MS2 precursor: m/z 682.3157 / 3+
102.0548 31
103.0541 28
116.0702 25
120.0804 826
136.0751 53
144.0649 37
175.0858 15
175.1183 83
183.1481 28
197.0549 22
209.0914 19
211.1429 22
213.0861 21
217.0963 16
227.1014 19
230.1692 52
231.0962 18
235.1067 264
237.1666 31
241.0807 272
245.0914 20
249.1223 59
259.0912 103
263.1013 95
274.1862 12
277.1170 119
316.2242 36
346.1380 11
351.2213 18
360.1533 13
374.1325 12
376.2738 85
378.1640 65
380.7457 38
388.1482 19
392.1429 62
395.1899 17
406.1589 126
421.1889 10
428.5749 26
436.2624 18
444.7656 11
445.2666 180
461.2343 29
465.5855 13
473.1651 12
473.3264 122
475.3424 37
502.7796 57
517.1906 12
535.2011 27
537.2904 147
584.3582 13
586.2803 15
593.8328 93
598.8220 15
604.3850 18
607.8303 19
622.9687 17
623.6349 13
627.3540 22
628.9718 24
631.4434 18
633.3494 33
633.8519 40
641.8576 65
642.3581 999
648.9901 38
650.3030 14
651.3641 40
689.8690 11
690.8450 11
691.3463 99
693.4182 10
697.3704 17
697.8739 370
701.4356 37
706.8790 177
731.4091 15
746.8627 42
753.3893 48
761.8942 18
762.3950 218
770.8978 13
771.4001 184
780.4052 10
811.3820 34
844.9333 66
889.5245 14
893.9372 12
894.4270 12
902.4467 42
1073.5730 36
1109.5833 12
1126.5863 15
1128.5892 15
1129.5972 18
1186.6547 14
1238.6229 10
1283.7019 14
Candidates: {"(ac)-TDFEEPLS(ph)DEEK(tmt)VR": "confident"}
Formula: C82[13C]4H135N19[15N]O35P
Theoretical neutral mass: 2043.9241 Da
Matched intensity: 72%
Bond coverage: 12 of 13
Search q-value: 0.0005
Protein match: F-actin-capping protein subunit alpha (capza1b, Q6ZM50)
Fragment ions: 102.0548 [imm(E)] | 116.0702 [a_1] | 120.0804 [imm(F)] | 144.0649 [b_1] | 175.1183 [y_1] | 183.1481 [internal PL-CO] | 209.0914 [internal EP-H2O] | 211.1429 [internal PL] | 227.1014 [internal EP] | 230.1692 [cleaved tag] | 231.0962 [a_2] | 235.1067 [internal DF-CO] | 241.0807 [b_2-H2O] | 249.1223 [internal FE-CO] | 259.0912 [b_2] | 263.1013 [internal DF] | 274.1862 [y_2] | 277.1170 [internal FE] | 316.2242 [y_3++] | 374.1325 [internal DFE-H2O] | 378.1640 [a_3] | 380.7457 [y_4++] | 388.1482 [b_3-H2O] | 392.1429 [internal DFE] | 406.1589 [b_3] | 436.2624 [y_5-H2O++] | 445.2666 [y_5++] | 502.7796 [y_6++] | 517.1906 [b_4-H2O] | 535.2011 [b_4] | 537.2904 [y_7-H3PO4++] | 586.2803 [y_7++] | 593.8328 [y_8-H3PO4++] | 631.4434 [y_3] | 642.3581 [y_9-H3PO4++] | 691.3463 [y_9++] | 706.8790 [y_10-H3PO4++] | 746.8627 [y_10-H2O++] | 771.4001 [y_11-H3PO4++] | 811.3820 [y_11-H2O++] | 844.9333 [y_12-H3PO4++] | 889.5245 [y_5] | 902.4467 [y_13-H3PO4++] | 1073.5730 [y_7-H3PO4] | 1186.6547 [y_8-H3PO4] | 1283.7019 [y_9-H3PO4]

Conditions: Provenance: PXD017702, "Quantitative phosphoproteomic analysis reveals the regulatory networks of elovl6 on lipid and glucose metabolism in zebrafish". The sample analysed here came from Danio rerio. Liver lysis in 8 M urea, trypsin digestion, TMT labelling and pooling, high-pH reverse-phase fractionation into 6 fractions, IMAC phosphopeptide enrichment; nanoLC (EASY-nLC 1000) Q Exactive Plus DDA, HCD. Sample conditions: material: liver; extract: IMAC phosphopeptide enrichment; tmt mix: wild type and elovl6 knockout livers. Protease: trypsin. Acquisition: HCD on Q Exactive Plus.